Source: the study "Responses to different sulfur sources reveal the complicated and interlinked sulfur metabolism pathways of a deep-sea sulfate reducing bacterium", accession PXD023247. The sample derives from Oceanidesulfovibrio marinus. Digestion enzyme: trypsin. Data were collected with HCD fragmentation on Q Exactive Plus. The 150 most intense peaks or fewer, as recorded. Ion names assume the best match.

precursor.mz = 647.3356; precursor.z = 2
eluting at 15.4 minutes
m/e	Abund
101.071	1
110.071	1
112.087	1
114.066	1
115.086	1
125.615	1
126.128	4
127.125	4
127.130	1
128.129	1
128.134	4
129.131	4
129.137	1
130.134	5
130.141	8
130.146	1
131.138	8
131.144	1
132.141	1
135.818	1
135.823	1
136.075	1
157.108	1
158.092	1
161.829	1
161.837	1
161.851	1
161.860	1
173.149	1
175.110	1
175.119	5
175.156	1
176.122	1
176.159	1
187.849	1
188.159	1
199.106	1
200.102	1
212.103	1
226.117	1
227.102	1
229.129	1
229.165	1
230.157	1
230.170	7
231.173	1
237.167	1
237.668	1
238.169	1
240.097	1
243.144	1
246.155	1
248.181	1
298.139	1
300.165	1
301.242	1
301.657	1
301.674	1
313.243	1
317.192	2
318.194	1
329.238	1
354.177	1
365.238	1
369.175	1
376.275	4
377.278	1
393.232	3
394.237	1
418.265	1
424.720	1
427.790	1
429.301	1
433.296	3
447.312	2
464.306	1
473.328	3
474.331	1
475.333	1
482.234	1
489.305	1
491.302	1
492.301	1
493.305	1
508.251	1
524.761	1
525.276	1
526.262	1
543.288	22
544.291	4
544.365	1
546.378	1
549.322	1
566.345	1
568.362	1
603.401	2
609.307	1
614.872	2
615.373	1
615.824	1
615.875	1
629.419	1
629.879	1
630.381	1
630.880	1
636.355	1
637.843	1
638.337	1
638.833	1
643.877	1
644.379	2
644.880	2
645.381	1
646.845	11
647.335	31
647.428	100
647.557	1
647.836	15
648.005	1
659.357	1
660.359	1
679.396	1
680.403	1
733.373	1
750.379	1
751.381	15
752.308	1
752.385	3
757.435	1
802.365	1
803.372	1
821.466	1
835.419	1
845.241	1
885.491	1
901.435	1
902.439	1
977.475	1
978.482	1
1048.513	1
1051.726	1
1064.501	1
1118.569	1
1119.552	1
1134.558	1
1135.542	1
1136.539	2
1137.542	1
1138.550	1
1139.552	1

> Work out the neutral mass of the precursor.
By the relation M = (m/z − 1.00728) × 2, M is 1292.657 Da.

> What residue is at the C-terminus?
R (arginine).

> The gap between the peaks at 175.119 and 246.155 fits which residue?
A gap of 71.036 fits alanine (A), residue mass 71.037.

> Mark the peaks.
| m/z | ion |
|---|---|
| 647.335 | prec++ |
| 543.288 | y5+ |
| 751.381 | b5+ |
| 647.836 | prec++ isotope |
| 130.141 | reporter ion |
| 131.138 | reporter ion |
| 230.170 | intact tag |
| 130.134 | reporter ion |
| 175.119 | y1+ |
| 129.131 | reporter ion |
| 126.128 | reporter ion |
| 127.125 | reporter ion |
| 544.291 | y5+ isotope |
| 128.134 | reporter ion |
| 752.385 | b5+ isotope |
| 393.232 | b1+ |
| 317.192 | y3+ |
| 492.301 | b2+ |
| 901.435 | y9+ |
| 365.238 | a1+ |
| 977.475 | b7+ |
| 802.365 | y8+ |
| 158.092 | y1-NH3+ |
| 231.173 | intact tag isotope |
| 300.165 | y3-NH3+ |
| 227.102 | internal PE |
| 526.262 | y5-NH3+ |
| 229.129 | y2-NH3+ |
| 636.355 | b4+ |
| 129.137 | reporter ion |
| 298.139 | internal PEA |
| 394.237 | b1+ isotope |
| 464.306 | a2+ |
| 112.087 | imm. R-NH3 |
| 131.144 | reporter ion |
| 136.075 | imm. Y |
| 525.276 | y5-H2O+ |
| 127.130 | reporter ion |
| 549.322 | b3+ |
| 132.141 | reporter ion isotope |
| 493.305 | b2+ isotope |
| 130.146 | reporter ion |
| 1048.513 | b8+ |
| 176.122 | y1+ isotope |
| 369.175 | internal PEAA |
| 978.482 | b7+ isotope |
| 157.108 | y1-H2O+ |
| 246.155 | y2+ |
| 733.373 | b5-H2O+ |
| 128.129 | reporter ion |
| 902.439 | y9+ isotope |
| 1119.552 | b9+ |
| 318.194 | y3+ isotope |
| 803.372 | y8+ isotope |
| 199.106 | internal PE-CO |

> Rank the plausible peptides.
#1 (+229.16)-YVGSDPEAAR [99%]

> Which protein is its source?
Glycerol-3-phosphate dehydrogenase (glpA, A0ABX6NLC3), residues 57 to 66; number of other genes with the same peptide: 1.